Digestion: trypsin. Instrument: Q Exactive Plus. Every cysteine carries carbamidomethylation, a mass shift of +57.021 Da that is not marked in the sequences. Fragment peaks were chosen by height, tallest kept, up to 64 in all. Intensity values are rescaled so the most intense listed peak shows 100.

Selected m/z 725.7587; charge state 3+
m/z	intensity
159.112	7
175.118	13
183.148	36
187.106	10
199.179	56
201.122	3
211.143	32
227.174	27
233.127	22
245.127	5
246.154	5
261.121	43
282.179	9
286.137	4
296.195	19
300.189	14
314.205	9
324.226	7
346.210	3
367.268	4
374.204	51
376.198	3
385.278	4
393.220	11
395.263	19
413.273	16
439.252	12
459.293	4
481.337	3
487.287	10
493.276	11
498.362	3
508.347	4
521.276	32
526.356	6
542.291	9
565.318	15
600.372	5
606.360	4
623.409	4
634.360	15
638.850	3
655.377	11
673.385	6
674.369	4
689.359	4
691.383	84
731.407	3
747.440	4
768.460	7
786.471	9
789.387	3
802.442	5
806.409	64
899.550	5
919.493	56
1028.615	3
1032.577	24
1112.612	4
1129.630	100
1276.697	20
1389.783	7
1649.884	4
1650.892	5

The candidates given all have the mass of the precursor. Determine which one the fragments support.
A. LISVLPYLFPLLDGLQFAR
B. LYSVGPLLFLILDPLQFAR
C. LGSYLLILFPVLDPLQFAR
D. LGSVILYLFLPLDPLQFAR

Candidate A. Matches (b and y ions) = 22 for A, 6 for B, 6 for C and 6 for D.

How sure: 99%
Matched peaks:
| m/z | ion |
|---|---|
| 175.118 | y1 |
| 246.154 | y2 |
| 393.220 | y3 |
| 521.276 | y4 |
| 634.360 | y5 |
| 691.383 | y6 |
| 806.409 | y7 |
| 919.493 | y8 |
| 1032.577 | y9 |
| 1129.630 | y10 |
| 565.318 | y10^2 |
| 1276.697 | y11 |
| 638.850 | y11^2 |
| 1389.783 | y12 |
| 1649.884 | y14 |
| 227.174 | b2 |
| 314.205 | b3 |
| 413.273 | b4 |
| 526.356 | b5 |
| 623.409 | b6 |
| 786.471 | b7 |
| 899.550 | b8 |
| 376.198 | y3-NH3 |
| 789.387 | y7-NH3 |
| 1112.612 | y10-NH3 |
| 296.195 | b3-H2O |
| 395.263 | b4-H2O |
| 508.347 | b5-H2O |
| 768.460 | b7-H2O |
| 1028.615 | b9-H2O |
| 199.179 | a2 |
| 385.278 | a4 |
| 498.362 | a5 |
| 159.112 | internal-SV-CO |
| 183.148 | internal-LP-CO |
| 187.106 | internal-SV |
| 201.122 | internal-IS |
| 211.143 | internal-LP |
| 233.127 | internal-PY-CO |
| 245.127 | internal-FP |
| 261.121 | internal-PY |
| 282.179 | internal-ISV-H2O |
| 286.137 | internal-LDG |
| 300.189 | internal-ISV |
| 324.226 | internal-PLL |
| 374.204 | internal-LPY |
| 439.252 | internal-PLLD |
| 487.287 | internal-LPYL |
| 731.407 | internal-PYLFPL |
| 1650.892 | y14 iso1 |